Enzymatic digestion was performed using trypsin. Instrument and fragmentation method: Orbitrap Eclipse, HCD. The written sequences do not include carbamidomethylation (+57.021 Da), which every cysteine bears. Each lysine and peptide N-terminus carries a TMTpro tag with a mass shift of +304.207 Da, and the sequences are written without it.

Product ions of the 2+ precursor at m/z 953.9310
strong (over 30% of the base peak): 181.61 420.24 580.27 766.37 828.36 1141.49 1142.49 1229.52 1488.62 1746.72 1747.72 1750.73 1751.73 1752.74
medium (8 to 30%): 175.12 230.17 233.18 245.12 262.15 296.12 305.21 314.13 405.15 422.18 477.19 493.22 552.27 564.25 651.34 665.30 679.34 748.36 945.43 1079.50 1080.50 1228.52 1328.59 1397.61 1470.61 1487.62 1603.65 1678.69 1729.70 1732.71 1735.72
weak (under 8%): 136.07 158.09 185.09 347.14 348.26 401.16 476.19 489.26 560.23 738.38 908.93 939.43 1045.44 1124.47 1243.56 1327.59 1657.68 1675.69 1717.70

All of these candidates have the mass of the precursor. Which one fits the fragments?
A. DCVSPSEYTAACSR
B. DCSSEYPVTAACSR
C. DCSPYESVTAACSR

A; DCVSPSEYTAACSR. Totals of matched b and y ions: 16 for A, 10 for B and 10 for C.

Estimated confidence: 0.99
Identified fragments:
175.12,y1
262.15,y2
422.18,y3
493.22,y4
564.25,y5
665.30,y6
828.36,y7
1141.49,y10
1228.52,y11
1327.59,y12
1487.62,y13
420.24,b1
580.27,b2
679.34,b3
766.37,b4
1079.50,b7
158.09,y1-17
245.12,y2-17
405.15,y3-17
476.19,y4-17
1124.47,y10-17
748.36,b4-18
552.27,a2
651.34,a3
738.38,a4
185.09,SP internal
296.12,PSE-18 internal
314.13,PSE internal
347.14,CVS internal
401.16,SPSE internal
477.19,PSEY internal
136.07,imm(Y)
305.21,whole tag